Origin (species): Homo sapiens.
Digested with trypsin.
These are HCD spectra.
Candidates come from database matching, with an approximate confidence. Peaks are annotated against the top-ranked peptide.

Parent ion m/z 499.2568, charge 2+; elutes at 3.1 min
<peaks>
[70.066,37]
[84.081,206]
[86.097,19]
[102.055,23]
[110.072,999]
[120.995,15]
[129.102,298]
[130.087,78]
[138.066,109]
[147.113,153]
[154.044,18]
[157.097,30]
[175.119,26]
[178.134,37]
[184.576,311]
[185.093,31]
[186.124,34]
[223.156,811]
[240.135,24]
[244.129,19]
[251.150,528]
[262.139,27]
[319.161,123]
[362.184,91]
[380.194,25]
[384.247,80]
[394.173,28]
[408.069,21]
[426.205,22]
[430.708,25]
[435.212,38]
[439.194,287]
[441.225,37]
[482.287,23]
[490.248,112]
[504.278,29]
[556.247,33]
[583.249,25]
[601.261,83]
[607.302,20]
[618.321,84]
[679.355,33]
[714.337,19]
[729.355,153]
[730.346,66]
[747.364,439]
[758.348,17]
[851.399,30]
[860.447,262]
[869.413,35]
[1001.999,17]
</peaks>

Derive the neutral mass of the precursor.
By the relation M = (m/z − 1.00728) × 2, M is 996.499 Da.

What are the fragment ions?
84.08: Imm-K-NH3; 86.10: Imm-L/I; 102.06: Imm-E; 110.07: Imm-H; 129.10: y1-H2O; 130.09: y1-NH3; 147.11: y1; 186.12: int. GK; 223.16: a2; 244.13: y2-H2O; 251.15: b2; 262.14: y2; 319.16: y3; 362.18: b3-H2O; 380.19: b3; 426.21: b8^2; 490.25: parent-H2O^2; 504.28: y5; 618.32: y6; 679.36: b6; 729.36: y7-H2O; 747.36: y7; 851.40: b8; 860.45: y8

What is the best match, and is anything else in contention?
HIENGKGDK
ID confidence: very high
Could also be: n/a